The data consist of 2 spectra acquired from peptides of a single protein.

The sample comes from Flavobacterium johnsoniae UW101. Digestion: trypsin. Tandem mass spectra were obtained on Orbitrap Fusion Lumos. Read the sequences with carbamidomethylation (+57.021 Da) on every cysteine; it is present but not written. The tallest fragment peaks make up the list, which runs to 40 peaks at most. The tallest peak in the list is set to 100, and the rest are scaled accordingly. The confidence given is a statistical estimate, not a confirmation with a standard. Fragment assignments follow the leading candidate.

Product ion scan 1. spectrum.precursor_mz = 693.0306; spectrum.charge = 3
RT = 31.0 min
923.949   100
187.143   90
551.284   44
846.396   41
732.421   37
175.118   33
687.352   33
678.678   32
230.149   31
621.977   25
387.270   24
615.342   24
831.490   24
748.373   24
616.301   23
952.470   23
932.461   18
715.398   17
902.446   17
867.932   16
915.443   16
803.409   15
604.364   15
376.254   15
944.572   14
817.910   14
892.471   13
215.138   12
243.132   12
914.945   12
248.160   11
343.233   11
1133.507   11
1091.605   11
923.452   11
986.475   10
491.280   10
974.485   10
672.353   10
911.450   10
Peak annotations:
mz,ion
248.16,y_2 +TK
376.25,y_3 +K
491.28,y_4 +D
604.36,y_5 +L
732.42,y_6 +Q
831.49,y_7 +V
944.57,y_8 +L
1091.61,y_9 +M(ox)
803.41,y_14++
867.93,y_15++ +E
230.15,b_2 +TK
343.23,b_3 +L
672.35,b_6 +EAE
986.48,b_9 +ANE
1133.51,b_10 +M(ox)
715.40,y_6-NH3
687.35,parent-NH3+++
Likeliest peptide: TKLEAEANEM(ox)LVQLDKTK 0.99

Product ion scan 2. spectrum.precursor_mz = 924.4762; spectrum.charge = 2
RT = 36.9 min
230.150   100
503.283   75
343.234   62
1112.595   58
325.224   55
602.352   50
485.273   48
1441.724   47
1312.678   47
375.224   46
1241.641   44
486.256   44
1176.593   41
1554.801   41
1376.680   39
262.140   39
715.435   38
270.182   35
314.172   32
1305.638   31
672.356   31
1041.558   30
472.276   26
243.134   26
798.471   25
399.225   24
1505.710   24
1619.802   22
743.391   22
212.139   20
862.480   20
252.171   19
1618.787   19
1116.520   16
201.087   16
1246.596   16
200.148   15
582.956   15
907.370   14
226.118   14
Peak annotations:
mz,ion
262.14,y_2 +DK
375.22,y_3 +L
503.28,y_4 +Q
602.35,y_5 +V
715.44,y_6 +L
1176.59,y_10
1305.64,y_11 +E
1376.68,y_12 +A
1505.71,y_13 +E
1618.79,y_14 +L
230.15,b_2 +TK
343.23,b_3 +L
472.28,b_4 +E
672.36,b_6 +AE
743.39,b_7 +A
1246.60,b_11
485.27,y_4-H2O
486.26,y_4-NH3
798.47,y_7-CH4SO
1041.56,y_9-CH4SO
1112.60,y_10-CH4SO
1241.64,y_11-CH4SO
1312.68,y_12-CH4SO
1441.72,y_13-CH4SO
1554.80,y_14-CH4SO
212.14,b_2-H2O
325.22,b_3-H2O
201.09,internal EA
243.13,internal LE
314.17,internal LEA
1619.80,y_14 M+1
Likeliest peptide: TKLEAEANEM(ox)LVQLDK 0.99

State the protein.
Hypothetical lipoprotein (Fjoh_1698, A5FJ83).

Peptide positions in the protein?
TKLEAEANEMLVQLDK (66-81), TKLEAEANEMLVQLDKTK (66-83).

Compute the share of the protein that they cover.
Covered residues: 18/439 (4%).